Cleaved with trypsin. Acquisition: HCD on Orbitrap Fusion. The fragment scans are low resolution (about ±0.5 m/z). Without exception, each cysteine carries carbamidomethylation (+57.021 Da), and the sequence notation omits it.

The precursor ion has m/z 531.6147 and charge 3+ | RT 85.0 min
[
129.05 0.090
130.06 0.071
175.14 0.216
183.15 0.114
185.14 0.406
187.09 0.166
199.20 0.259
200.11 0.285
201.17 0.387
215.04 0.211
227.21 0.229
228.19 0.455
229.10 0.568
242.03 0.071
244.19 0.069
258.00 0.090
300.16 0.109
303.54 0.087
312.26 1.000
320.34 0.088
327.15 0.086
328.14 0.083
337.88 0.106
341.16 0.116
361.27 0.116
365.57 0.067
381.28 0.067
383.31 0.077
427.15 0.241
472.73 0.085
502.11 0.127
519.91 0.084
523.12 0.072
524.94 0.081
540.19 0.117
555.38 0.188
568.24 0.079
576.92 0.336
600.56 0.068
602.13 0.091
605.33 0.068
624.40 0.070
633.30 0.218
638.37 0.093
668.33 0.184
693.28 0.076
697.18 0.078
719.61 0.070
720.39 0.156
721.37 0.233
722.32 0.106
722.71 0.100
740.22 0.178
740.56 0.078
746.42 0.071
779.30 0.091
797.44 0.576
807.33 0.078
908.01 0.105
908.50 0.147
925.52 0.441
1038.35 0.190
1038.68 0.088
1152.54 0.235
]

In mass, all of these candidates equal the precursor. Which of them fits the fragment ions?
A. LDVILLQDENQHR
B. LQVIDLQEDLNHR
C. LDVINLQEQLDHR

It's C: LDVINLQEQLDHR. Matched b and y ions per candidate: 9 for A, 6 for B and 16 for C.

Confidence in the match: secure, 99%
Peak labels:
| m/z | ion |
|---|---|
| 175.14 | y1 |
| 201.17 | a2 |
| 229.10 | b2 |
| 300.16 | a3 |
| 312.26 | y2 |
| 427.15 | y3 |
| 519.91 | y8(2+) |
| 523.12 | y4-NH3 |
| 540.19 | y4 |
| 555.38 | b5 |
| 576.92 | y9(2+) |
| 624.40 | y10-H2O(2+) |
| 633.30 | y10(2+) |
| 668.33 | y5 or b6 |
| 740.22 | y12(2+) |
| 797.44 | y6 |
| 908.50 | y7-NH3 or b8-NH3 |
| 925.52 | y7 or b8 |
| 1038.35 | y8 |
| 1152.54 | y9 |